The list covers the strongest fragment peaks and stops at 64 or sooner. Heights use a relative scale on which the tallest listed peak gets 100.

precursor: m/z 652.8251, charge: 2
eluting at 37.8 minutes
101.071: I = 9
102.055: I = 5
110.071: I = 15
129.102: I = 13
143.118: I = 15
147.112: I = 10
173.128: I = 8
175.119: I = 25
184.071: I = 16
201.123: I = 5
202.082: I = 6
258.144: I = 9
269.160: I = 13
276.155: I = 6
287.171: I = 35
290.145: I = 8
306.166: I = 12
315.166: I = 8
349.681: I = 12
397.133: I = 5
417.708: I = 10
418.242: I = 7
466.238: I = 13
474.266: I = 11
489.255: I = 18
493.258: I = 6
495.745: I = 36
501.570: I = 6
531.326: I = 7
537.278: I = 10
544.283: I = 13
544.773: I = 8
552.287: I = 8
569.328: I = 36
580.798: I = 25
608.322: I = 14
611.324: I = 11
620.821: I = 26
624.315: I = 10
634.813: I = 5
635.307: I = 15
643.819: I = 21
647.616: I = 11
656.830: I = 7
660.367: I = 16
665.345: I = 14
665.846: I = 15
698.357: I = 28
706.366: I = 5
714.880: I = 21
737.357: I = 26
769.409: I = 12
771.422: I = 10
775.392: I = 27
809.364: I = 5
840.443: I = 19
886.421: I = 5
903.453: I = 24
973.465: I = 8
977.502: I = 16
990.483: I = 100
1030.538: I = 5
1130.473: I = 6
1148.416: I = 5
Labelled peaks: 101.071 (Q immonium), 102.055 (E immonium), 175.119 (y1), 184.071 (b3-H2O), 202.082 (b3), 258.144 (int SGI), 287.171 (a4), 290.145 (y2), 315.166 (b4), 418.242 (y3), 495.745 (y8^2+), 531.326 (y4), 552.287 (y9^2+), 580.798 (y10^2+), 624.315 (y11^2+), 643.819 (parent-H2O^2+), 660.367 (y5), 775.392 (y6), 886.421 (y7-NH3), 903.453 (y7), 973.465 (y8-NH3), 990.483 (y8)
Peptide candidates: {"GSGISQDELKDR": 0.99}
Monoisotopic mass: 1303.6368 Da | Error: -0.9 ppm | Bonds covered: 11 of 11

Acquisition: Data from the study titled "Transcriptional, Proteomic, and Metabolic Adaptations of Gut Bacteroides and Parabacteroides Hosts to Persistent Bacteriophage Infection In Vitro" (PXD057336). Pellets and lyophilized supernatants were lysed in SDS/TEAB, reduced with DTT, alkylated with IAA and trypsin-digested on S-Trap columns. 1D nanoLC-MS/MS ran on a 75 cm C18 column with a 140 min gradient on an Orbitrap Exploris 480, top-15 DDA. The digest was prepared with trypsin. The instrument in this experiment was Orbitrap Exploris 480; ions were fragmented by HCD.